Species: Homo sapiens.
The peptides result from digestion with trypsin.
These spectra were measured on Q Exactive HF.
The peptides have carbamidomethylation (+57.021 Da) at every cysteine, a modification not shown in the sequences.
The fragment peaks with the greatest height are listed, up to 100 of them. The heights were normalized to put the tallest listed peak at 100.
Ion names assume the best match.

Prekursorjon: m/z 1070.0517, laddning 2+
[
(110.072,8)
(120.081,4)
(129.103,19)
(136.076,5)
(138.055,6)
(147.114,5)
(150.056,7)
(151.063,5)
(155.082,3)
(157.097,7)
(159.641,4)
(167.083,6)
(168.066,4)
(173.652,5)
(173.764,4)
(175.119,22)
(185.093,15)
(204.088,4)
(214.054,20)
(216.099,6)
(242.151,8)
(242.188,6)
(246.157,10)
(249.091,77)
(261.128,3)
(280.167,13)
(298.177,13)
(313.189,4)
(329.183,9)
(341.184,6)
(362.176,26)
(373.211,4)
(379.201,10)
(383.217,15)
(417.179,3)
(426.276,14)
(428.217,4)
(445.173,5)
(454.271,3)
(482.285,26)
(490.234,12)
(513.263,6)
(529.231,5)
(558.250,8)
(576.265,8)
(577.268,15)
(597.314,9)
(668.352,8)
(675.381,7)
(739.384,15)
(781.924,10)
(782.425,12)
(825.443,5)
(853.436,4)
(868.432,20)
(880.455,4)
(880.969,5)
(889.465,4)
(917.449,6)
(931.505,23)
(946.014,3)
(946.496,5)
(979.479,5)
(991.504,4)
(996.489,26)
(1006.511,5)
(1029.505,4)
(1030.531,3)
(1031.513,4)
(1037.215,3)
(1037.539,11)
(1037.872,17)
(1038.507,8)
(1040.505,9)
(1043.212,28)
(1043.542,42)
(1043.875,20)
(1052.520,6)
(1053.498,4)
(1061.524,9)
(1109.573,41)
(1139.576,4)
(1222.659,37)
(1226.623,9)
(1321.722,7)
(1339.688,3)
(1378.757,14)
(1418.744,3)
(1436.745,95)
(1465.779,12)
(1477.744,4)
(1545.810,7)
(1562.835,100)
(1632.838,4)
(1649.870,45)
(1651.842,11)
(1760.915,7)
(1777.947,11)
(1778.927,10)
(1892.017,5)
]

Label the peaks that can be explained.
- 175.119: y1
- 246.157: y2
- 383.217: y3
- 482.285: y4
- 597.314: y5
- 668.352: y6
- 739.384: y7
- 868.432: y8
- 996.489: y9
- 1109.573: y10
- 1222.659: y11
- 1321.722: y12
- 1378.757: y13
- 1465.779: y14
- 1562.835: y15
- 781.924: y15^2
- 1649.870: y16
- 825.443: y16^2
- 1777.947: y17
- 889.465: y17^2
- 946.014: y18^2
- 249.091: b2
- 362.176: b3
- 490.234: b4
- 577.268: b5
- 917.449: b9
- 1030.531: b10
- 1545.810: y15-17
- 1632.838: y16-17
- 1760.915: y17-17
- 880.455: y17-18^2
- 185.093: b2-64
- 298.177: b3-64
- 1061.524: parent-17^2
- 129.103: internal GV-28
- 157.097: internal GV
- 216.099: internal QS
- 242.151: internal IQ
- 261.128: internal M[+15.9949]I
- 329.183: internal IQS
- 341.184: internal PSGV
- 454.271: internal PSGVI
- 110.072: imm(H)
- 782.425: y15^2 13C

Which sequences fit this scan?
TM[+15.9949]IQSPSGVILQEAADVHAR (almost certain, 99%)

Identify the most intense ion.
The peak at m/z 1562.835 is assigned to y15, which represents the last 15 residues (PSGVILQEAADVHAR), charge 1+.

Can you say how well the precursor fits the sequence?
The calculated value is m/z 1070.0468, and the resulting error is +4.6 ppm.

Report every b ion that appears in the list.
b2, b3, b4, b5, b9 and b10.

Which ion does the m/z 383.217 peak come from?
The ion y3 gives the peak at m/z 383.217; it corresponds to the last 3 residues (HAR), charge 1+.